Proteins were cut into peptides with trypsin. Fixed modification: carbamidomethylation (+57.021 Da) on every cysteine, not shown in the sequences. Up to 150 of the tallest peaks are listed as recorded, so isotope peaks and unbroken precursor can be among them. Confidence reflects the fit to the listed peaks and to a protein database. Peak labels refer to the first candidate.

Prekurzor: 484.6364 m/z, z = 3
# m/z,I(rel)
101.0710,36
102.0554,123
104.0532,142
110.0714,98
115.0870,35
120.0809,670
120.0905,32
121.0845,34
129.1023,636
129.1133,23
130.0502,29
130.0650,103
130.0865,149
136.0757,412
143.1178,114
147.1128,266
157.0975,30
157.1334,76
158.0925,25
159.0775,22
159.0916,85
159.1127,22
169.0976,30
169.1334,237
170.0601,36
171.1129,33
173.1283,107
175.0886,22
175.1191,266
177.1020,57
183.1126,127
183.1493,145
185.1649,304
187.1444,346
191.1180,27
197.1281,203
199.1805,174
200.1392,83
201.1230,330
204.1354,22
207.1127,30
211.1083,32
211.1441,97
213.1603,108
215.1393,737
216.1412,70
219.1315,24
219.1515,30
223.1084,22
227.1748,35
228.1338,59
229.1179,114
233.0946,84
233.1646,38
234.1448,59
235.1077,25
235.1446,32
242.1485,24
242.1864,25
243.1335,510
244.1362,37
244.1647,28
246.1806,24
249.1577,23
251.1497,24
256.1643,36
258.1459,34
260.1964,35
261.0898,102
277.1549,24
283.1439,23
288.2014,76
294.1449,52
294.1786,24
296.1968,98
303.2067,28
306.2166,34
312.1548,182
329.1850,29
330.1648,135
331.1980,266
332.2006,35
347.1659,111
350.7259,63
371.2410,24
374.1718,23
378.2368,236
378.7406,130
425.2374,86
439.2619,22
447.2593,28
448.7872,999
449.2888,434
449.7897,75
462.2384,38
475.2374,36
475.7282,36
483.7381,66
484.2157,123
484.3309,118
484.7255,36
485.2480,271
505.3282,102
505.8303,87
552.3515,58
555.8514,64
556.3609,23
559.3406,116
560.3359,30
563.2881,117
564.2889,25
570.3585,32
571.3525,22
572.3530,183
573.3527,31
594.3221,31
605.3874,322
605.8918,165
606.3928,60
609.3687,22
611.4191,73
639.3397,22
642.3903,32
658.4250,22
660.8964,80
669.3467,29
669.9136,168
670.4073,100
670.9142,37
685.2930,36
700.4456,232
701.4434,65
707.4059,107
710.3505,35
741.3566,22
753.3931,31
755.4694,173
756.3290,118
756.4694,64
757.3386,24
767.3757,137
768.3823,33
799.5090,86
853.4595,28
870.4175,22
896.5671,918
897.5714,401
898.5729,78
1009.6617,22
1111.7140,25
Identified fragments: 102.0554 -> E immonium, 129.1133 -> R immonium, 158.0925 -> y1-NH3, 175.1191 -> y1, 215.1393 -> a2, 216.1412 -> a2 13C, 243.1335 -> b2, 244.1362 -> b2 13C, 288.2014 -> y2, 312.1548 -> int(EVT-H2O), 330.1648 -> int(EVT), 350.7259 -> y6 2+, 425.2374 -> b4-H2O, 448.7872 -> y8 2+, 449.2888 -> y8 2+ 13C, 449.7897 -> y8 2+ 13C2, 505.3282 -> y9 2+, 505.8303 -> y9 2+ 13C, 555.8514 -> y10 2+, 572.3530 -> y5, 573.3527 -> y5 13C, 605.3874 -> y11 2+, 605.8918 -> y11 2+ 13C, 606.3928 -> y11 2+ 13C2, 609.3687 -> int(PVKGNI), 660.8964 -> y12-H2O 2+, 669.9136 -> y12 2+, 700.4456 -> y6, 701.4434 -> y6 13C, 799.5090 -> y7, 896.5671 -> y8, 897.5714 -> y8 13C, 898.5729 -> y8 13C2
Suggested sequence: IEVTIPVKGNIIR (confidence 99%)
Monoisotopic mass: 1450.8871 Da
Precursor mass error: +0.2 ppm
Bonds covered: 10 of 12
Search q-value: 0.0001
Observed mass: 1450.887 Da